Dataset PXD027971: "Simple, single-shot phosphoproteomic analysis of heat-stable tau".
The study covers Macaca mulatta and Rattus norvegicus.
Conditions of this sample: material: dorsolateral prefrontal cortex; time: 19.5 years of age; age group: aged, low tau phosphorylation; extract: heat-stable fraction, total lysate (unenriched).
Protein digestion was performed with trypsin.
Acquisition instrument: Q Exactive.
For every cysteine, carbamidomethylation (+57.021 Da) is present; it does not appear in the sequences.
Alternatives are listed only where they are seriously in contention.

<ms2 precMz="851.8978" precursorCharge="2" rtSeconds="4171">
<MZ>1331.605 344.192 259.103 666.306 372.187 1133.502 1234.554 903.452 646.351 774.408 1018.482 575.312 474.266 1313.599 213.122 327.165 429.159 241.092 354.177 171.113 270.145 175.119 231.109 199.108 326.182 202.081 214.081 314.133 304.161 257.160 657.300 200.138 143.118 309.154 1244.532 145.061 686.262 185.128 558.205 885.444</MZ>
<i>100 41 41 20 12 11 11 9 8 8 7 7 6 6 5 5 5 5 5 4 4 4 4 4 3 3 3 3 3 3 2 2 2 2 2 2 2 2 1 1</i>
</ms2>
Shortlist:
  SGGGIPTDDEQATGLER | 0.99
Chemical formula: C68H111N21O30
Theoretical neutral mass: 1701.7806 Da
Mass error: +0.3 ppm
Matched intensity: 91%
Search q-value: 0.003
Observed mass: 1701.781 Da
Order not fixed by the main ion series: S1-G2, G14-L15
Assignments: 143.118 -> GI-CO internal | 145.061 -> b2 | 171.113 -> GI internal | 175.119 -> y1 | 199.108 -> PT internal | 202.081 -> b3 | 231.109 -> a4 | 241.092 -> b4-H2O | 259.103 -> b4 | 304.161 -> y2 | 314.133 -> PTD internal | 344.192 -> a5 | 354.177 -> b5-H2O | 372.187 -> b5 | 429.159 -> PTDD internal | 474.266 -> y4 | 558.205 -> PTDDE internal | 575.312 -> y5 | 646.351 -> y6 | 657.300 -> y12-H2O++ | 666.306 -> y12++ | 686.262 -> PTDDEQ internal | 774.408 -> y7 | 885.444 -> y8-H2O | 903.452 -> y8 | 1018.482 -> y9 | 1133.502 -> y10 | 1234.554 -> y11 | 1313.599 -> y12-H2O | 1331.605 -> y12